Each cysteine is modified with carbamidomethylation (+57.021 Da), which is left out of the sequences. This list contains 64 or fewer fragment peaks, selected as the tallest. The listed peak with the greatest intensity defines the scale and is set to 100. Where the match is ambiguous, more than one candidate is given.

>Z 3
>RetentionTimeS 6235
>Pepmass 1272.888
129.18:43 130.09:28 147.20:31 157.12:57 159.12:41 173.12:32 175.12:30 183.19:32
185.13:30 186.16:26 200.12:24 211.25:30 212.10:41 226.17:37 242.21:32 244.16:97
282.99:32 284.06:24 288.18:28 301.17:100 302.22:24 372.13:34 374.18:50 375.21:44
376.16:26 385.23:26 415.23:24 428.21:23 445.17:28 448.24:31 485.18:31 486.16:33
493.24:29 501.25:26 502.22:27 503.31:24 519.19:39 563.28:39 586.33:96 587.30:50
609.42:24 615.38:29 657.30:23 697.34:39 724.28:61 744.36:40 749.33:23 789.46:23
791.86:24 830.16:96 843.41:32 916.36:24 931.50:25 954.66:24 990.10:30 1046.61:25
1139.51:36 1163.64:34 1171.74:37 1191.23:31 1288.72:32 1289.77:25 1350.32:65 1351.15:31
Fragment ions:
* 147.20 = y1 +K
* 244.16 = y2 +P
* 586.33 = y5 +PNM
* 657.30 = y6 +A
* 744.36 = y7 +S
* 1046.61 = y19²⁺
* 1171.74 = y21²⁺ +SY
* 1350.32 = y24²⁺ +PLF
* 185.13 = b2 +AI
* 485.18 = b5 +DGQ
* 129.18 = y1-H2O
* 226.17 = y2-H2O
* 615.38 = b6-NH3
* 157.12 = a2
* 916.36 = b8-NH3 or y17²⁺
* 159.12 = immonium W
Proposed peptide: AIDGQFDWGQPLFSYNFGDPDSRNDDDSAPNMPK, 90%
Molecular formula: C167H234N44O58S
Share of listed intensity explained: 30%
Bond coverage: 10 of 33
Source protein: Glycogen debranching enzyme GlgX (glgX, I7GFV2)
Residues: 102-135
Protein's organism: Mycolicibacterium smegmatis
Residues whose order the peaks leave open: A1-I2, D3-Q5, F6-Q10, P11-F13, S14-Y15, N16-D27, P30-M32

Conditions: The sample under study is from Mycolicibacterium smegmatis. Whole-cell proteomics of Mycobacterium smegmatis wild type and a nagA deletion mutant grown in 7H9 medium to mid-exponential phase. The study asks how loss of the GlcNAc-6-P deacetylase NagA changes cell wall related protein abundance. Recorded for this sample: material: whole cells; medium: Middlebrook 7H9; time: mid-exponential phase (OD600 0.8); genotype: nagA deletion mutant. Enzyme: trypsin. The peptides were measured on Orbitrap Fusion. Low-resolution MS/MS; allow 0.5 m/z on fragment masses.